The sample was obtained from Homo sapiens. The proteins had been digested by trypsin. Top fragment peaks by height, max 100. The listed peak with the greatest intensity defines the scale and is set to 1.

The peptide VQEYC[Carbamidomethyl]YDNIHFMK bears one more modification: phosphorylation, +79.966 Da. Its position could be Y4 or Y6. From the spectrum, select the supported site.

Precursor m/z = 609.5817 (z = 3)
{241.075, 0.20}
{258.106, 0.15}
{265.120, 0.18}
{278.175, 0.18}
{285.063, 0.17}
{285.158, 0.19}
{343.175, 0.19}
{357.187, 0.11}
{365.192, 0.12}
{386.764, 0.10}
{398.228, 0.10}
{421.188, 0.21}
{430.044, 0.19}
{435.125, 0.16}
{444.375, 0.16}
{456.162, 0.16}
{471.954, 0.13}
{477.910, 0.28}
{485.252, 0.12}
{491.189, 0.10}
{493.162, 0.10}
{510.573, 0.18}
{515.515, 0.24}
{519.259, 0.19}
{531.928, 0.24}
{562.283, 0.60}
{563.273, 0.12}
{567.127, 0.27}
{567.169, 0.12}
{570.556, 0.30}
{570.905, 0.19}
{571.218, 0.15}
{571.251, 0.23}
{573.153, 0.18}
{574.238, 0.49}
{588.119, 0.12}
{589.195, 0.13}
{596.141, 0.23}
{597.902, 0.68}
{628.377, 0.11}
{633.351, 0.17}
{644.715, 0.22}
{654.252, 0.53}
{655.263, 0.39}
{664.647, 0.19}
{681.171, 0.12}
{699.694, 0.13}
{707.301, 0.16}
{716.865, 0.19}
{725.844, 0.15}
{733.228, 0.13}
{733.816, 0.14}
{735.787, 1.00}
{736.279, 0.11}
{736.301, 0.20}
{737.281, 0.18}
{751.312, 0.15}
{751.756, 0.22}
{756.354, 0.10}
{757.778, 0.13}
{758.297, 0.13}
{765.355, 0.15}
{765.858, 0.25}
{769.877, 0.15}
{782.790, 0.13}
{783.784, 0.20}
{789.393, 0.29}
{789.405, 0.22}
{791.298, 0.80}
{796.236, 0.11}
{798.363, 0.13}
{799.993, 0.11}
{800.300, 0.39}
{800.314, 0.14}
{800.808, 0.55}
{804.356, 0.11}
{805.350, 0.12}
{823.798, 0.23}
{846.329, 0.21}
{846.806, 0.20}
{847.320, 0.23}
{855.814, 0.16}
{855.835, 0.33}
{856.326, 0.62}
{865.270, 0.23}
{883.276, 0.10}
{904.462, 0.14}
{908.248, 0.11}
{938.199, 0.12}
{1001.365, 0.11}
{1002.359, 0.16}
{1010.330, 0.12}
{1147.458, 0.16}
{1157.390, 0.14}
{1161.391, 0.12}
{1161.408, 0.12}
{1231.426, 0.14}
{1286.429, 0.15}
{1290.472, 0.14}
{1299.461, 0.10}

site: Y6 | peptide: VQEYC[Carbamidomethyl]Y[Phospho]DNIHFMK. Ion evidence (y8++ at 574.238, y9++ at 654.252 and y8+ at 1147.458) fits Y6, not Y4.

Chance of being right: 99%
Interpreted peaks:
  365.192 int. NIH
  562.283 y4+
  574.238 y8++
  654.252 y9++
  735.787 y10++
  789.405 y6+
  791.298 y11-H2O++
  800.300 y11++
  800.808 y11++ isotope
  855.814 y12-NH3++
  1147.458 y8+
  1290.472 y9-NH3+